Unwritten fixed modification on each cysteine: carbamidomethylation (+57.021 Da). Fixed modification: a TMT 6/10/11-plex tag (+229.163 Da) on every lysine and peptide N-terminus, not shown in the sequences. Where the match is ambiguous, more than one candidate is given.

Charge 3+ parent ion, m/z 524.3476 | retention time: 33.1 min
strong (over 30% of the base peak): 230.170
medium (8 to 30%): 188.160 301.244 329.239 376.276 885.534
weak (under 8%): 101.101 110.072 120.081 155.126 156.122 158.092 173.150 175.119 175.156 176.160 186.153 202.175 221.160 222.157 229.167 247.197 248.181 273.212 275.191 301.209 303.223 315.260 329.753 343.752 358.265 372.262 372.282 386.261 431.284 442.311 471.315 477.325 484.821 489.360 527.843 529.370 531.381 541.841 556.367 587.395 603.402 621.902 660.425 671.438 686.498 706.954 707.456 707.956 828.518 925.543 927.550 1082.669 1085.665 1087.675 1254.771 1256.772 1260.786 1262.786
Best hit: VKGPAGNLK [almost certain, 99%]
Modified residues: only the fixed ones
Calculated mass: 1570.0175 Da
Precursor error: +2.2 ppm
Share of listed intensity explained: 58%
Protein match: Ubiquitin carboxyl-terminal hydrolase 47 (Usp47, Q8BY87)
Residues: 859-867
Order not fixed by the main ion series: P4-A5
Fragment assignments: 230.170 [whole tag], 376.276 [y1], 301.244 [a1], 329.239 [b1], 885.534 [y7], 660.425 [y4], 828.518 [y6], 541.841 [b7^2], 489.360 [y2], 621.902 [y8^2], 372.262 [b3^2], 1082.669 [b7], 358.265 [y1-H2O], 343.752 [b2^2], 484.821 [b6^2], 686.498 [b2], 603.402 [y3]

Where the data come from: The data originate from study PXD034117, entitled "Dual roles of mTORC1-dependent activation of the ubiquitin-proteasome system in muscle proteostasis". Sample origin: Mus musculus. Sample details: material: skeletal muscle. Digestion was done with trypsin. The mass spectrometer used for acquisition was Q Exactive HF.